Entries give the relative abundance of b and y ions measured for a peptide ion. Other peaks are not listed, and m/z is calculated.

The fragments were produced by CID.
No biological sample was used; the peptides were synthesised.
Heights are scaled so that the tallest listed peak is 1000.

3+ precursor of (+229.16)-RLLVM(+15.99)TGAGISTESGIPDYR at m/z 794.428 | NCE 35
> 338.182: 370 y2+
> 480.299: 22 b6++
> 544.328: 43 b8++
> 550.262: 152 y4+
> 562.765: 109 y10++
> 572.839: 109 b9++
> 612.439: 65 b3+
> 619.307: 22 y11++
> 629.381: 196 b10++
> 647.817: 65 y12++
> 663.346: 65 y5+
> 672.897: 130 b11++
> 683.336: 130 y13++
> 711.508: 87 b4+
> 720.367: 130 y6+
> 723.421: 43 b12++
> 762.370: 935 y15++
> 787.942: 152 b13++
> 807.400: 109 y7+
> 831.458: 87 b14++
> 835.888: 22 y16++
> 858.543: 43 b5+
> 859.969: 87 b15++
> 885.422: 43 y17++
> 916.511: 196 b16++
> 936.442: 109 y8+
> 941.964: 43 y18++
> 1016.612: 22 b7+
> 1022.551: 1000 b18++
> 1037.490: 43 y9+
> 1104.083: 87 b19++
> 1124.522: 130 y10+
> 1144.671: 43 b9+
> 1257.755: 22 b10+

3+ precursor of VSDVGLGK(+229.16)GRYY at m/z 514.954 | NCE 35
> 182.081: 30 y1+
> 187.108: 80 b2+
> 302.135: 160 b3+
> 345.145: 60 y2+
> 401.203: 150 b4+
> 458.225: 140 b5+
> 486.777: 760 y6++
> 493.298: 220 b8++
> 501.246: 70 y3+
> 543.319: 180 y7++
> 558.267: 120 y4+
> 571.309: 1000 b6+
> 599.859: 150 b10++
> 621.364: 230 y9++
> 628.330: 20 b7+
> 678.877: 710 y10++
> 681.391: 180 b11++
> 722.393: 670 y11++

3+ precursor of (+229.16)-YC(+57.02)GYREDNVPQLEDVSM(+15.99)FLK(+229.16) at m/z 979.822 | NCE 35
> 376.276: 273 y1+
> 489.360: 182 y2+
> 587.263: 1000 b7++
> 636.428: 182 y3+
> 644.285: 182 b8++
> 693.819: 364 b9++
> 742.346: 91 b10++
> 773.349: 182 b4+
> 776.418: 182 y11++
> 783.464: 182 y4+
> 806.375: 636 b11++
> 862.917: 364 b12++
> 870.496: 273 y5+
> 927.438: 364 b13++
> 929.450: 182 b5+
> 940.487: 91 y14++
> 969.564: 273 y6+
> 984.952: 455 b14++
> 1034.486: 455 b15++
> 1078.002: 273 b16++
> 1151.520: 91 b17++
> 1173.520: 91 b7+
> 1213.634: 91 y8+
> 1225.054: 91 b18++
> 1273.117: 182 y19++
> 1281.596: 182 b19++
> 1386.631: 364 b9+
> 1551.829: 91 y11+
> 1764.940: 91 y13+

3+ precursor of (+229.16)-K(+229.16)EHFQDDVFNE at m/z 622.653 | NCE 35
> 262.103: 100 y2+
> 409.172: 44 y3+
> 427.268: 22 b3++
> 500.803: 22 b4++
> 564.832: 67 b5++
> 587.428: 22 b1+
> 679.859: 89 b7++
> 729.393: 800 b8++
> 802.927: 1000 b9++
> 859.949: 133 b10++

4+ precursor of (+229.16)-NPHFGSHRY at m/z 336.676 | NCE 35
> 182.081: 60 y1+
> 188.096: 10 y4+++
> 207.103: 40 y5+++
> 238.124: 160 y3++
> 281.640: 110 y4++
> 289.666: 260 b3++
> 301.812: 150 y7+++
> 310.151: 160 y5++
> 338.182: 20 y2+
> 344.213: 440 b1+
> 363.200: 100 b4++
> 383.685: 1000 y6++
> 388.207: 180 b8+++
> 391.711: 170 b5++
> 435.227: 80 b6++
> 441.266: 140 b2+
> 452.215: 430 y7++
> 475.241: 100 y3+
> 500.741: 40 y8++
> 503.756: 20 b7++
> 562.273: 50 y4+
> 578.325: 30 b3+
> 619.295: 90 y5+
> 766.363: 10 y6+

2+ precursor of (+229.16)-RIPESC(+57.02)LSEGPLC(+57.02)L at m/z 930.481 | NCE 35
> 292.133: 167 y2+
> 386.271: 214 b1+
> 405.217: 36 y3+
> 499.355: 226 b2+
> 502.269: 214 y4+
> 543.302: 71 b7++
> 559.291: 405 y5+
> 586.818: 179 b8++
> 596.408: 36 b3+
> 651.340: 595 b9++
> 679.850: 464 b10++
> 688.333: 119 y6+
> 725.451: 571 b4+
> 728.377: 607 b11++
> 775.365: 310 y7+
> 784.919: 976 b12++
> 812.483: 262 b5+
> 864.934: 1000 b13++
> 888.450: 226 y8+
> 972.513: 83 b6+
> 1048.480: 71 y9+
> 1085.598: 345 b7+
> 1135.512: 83 y10+
> 1172.630: 357 b8+
> 1264.555: 36 y11+
> 1301.672: 976 b9+
> 1358.694: 452 b10+
> 1361.608: 250 y12+
> 1474.692: 60 y13+
> 1568.830: 310 b12+

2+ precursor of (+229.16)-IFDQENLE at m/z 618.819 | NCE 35
> 261.145: 205 y2+
> 343.254: 128 b1+
> 375.187: 77 y3+
> 490.323: 231 b2+
> 504.230: 103 y4+
> 605.350: 180 b3+
> 733.408: 308 b4+
> 747.316: 51 y6+
> 862.451: 333 b5+
> 894.384: 51 y7+
> 976.494: 1000 b6+
> 1089.578: 205 b7+

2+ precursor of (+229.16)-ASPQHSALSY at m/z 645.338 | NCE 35
> 269.113: 30 y2+
> 301.207: 10 b1+
> 375.708: 170 b5++
> 382.197: 10 y3+
> 388.239: 30 b2+
> 419.224: 360 b6++
> 454.743: 790 b7++
> 511.285: 1000 b8++
> 540.266: 30 y5+
> 554.801: 260 b9++
> 613.351: 260 b4+
> 677.325: 40 y6+
> 750.410: 150 b5+
> 837.442: 60 b6+
> 902.437: 20 y8+
> 908.479: 40 b7+
> 1021.563: 10 b8+

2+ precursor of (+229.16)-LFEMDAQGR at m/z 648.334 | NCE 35
> 343.254: 140 b1+
> 360.199: 10 y3+
> 431.236: 1000 y4+
> 490.323: 70 b2+
> 546.263: 30 y5+
> 619.365: 200 b3+
> 677.304: 130 y6+
> 750.406: 60 b4+
> 806.346: 60 y7+
> 865.433: 980 b5+
> 936.470: 90 b6+
> 953.415: 250 y8+
> 1064.528: 70 b7+
> 1121.550: 60 b8+

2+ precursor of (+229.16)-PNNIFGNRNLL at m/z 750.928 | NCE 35
> 245.186: 10 y2+
> 343.701: 30 y6++
> 359.229: 10 y3+
> 441.266: 120 b2+
> 515.330: 130 y4+
> 555.309: 380 b3+
> 571.817: 670 b8++
> 587.820: 30 y10++
> 628.839: 660 b9++
> 629.373: 400 y5+
> 668.393: 630 b4+
> 685.381: 800 b10++
> 686.394: 1000 y6+
> 815.461: 560 b5+
> 833.463: 430 y7+
> 872.483: 160 b6+
> 946.547: 150 y8+
> 986.526: 220 b7+
> 1060.590: 100 y9+
> 1142.627: 20 b8+
> 1174.633: 80 y10+

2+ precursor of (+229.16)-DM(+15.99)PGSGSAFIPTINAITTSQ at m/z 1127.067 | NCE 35
> 345.197: 20 b1+
> 436.204: 20 y4+
> 492.233: 10 b2+
> 733.339: 20 b5+
> 734.368: 50 y7+
> 790.360: 10 b6+
> 877.392: 20 b7+
> 948.500: 50 y9+
> 1045.552: 920 y10+
> 1095.498: 160 b9+
> 1158.636: 100 y11+
> 1208.582: 1000 b10+
> 1305.635: 30 b11+
> 1376.742: 20 y13+
> 1406.682: 10 b12+
> 1519.766: 80 b13+
> 1520.796: 90 y15+
> 1633.809: 10 b14+
> 1817.931: 40 b16+

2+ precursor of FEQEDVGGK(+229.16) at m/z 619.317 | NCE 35
> 277.118: 38 b2+
> 295.197: 25 y4++
> 376.276: 177 y1+
> 405.177: 51 b3+
> 417.232: 25 y6++
> 433.297: 228 y2+
> 481.261: 190 y7++
> 490.319: 1000 y3+
> 534.219: 101 b4+
> 545.783: 63 y8++
> 589.387: 304 y4+
> 649.246: 101 b5+
> 704.414: 127 y5+
> 748.315: 392 b6+
> 805.336: 114 b7+
> 833.457: 89 y6+
> 862.358: 51 b8+
> 961.515: 25 y7+

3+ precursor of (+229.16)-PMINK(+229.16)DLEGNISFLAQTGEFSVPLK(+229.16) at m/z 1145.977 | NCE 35
> 343.244: 33 y4++
> 376.276: 267 y1+
> 458.263: 67 b2+
> 489.360: 67 y2+
> 524.816: 33 y7++
> 571.348: 33 b3+
> 579.341: 200 b6++
> 586.413: 1000 y3+
> 685.481: 233 y4+
> 700.405: 233 b8++
> 703.398: 67 y11++
> 728.915: 67 b9++
> 759.940: 133 y12++
> 772.513: 267 y5+
> 785.937: 300 b10++
> 833.474: 100 y13++
> 842.479: 467 b11++
> 876.990: 100 y14++
> 885.995: 267 b12++
> 919.581: 333 y6+
> 933.532: 67 y15++
> 959.529: 467 b13++
> 990.554: 133 y16++
> 1016.071: 833 b14++
> 1019.065: 33 y17++
> 1042.648: 133 b5+
> 1048.624: 133 y7+
> 1051.590: 800 b15++
> 1083.586: 400 y18++
> 1105.646: 633 y8+
> 1115.619: 800 b16++
> 1157.675: 233 b6+
> 1166.143: 233 b17++
> 1194.654: 133 b18++
> 1197.641: 33 y20++
> 1206.693: 333 y9+
> 1259.175: 367 b19++
> 1270.759: 67 b7+
> 1332.709: 400 b20++
> 1334.752: 200 y10+
> 1376.225: 133 b21++
> 1399.802: 100 b8+
> 1405.789: 200 y11+
> 1425.759: 567 b22++
> 1433.292: 100 y22++
> 1456.823: 67 b9+
> 1474.286: 67 b23++
> 1489.834: 33 y23++
> 1518.873: 100 y12+
> 1530.828: 167 b24++
> 1555.354: 33 y24++
> 1570.866: 67 b10+
> 1665.941: 33 y13+
> 1683.950: 67 b11+
> 1752.973: 67 y14+

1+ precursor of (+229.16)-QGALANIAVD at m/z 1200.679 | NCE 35
> 486.287: 80 b3+
> 599.371: 170 b4+
> 670.409: 200 b5+
> 784.451: 610 b6+
> 897.536: 770 b7+
> 968.573: 920 b8+
> 1067.641: 1000 b9+